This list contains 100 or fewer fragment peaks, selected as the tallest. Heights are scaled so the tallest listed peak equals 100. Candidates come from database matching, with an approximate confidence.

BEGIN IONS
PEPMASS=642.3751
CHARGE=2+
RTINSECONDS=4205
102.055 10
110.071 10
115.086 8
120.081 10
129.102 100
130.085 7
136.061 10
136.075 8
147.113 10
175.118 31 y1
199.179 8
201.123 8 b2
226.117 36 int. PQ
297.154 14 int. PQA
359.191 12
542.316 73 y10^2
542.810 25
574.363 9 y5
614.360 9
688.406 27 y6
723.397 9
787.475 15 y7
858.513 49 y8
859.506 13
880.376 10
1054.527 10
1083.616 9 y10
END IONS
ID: LSPQAVNSIAKR [99%]
Modified residues: none; Monoisotopic mass: 1282.7357 Da; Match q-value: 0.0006; Taxon: Macaca mulatta; Residues the ladder does not order: L1-S2, P3-Q4, S8-K11

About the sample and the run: The study covers Macaca mulatta and Rattus norvegicus. Sample conditions: material: dorsolateral prefrontal cortex; time: 28.6 years of age; age group: aged; extract: heat-stable fraction, total lysate (unenriched). The digesting enzyme was trypsin. Run on Q Exactive.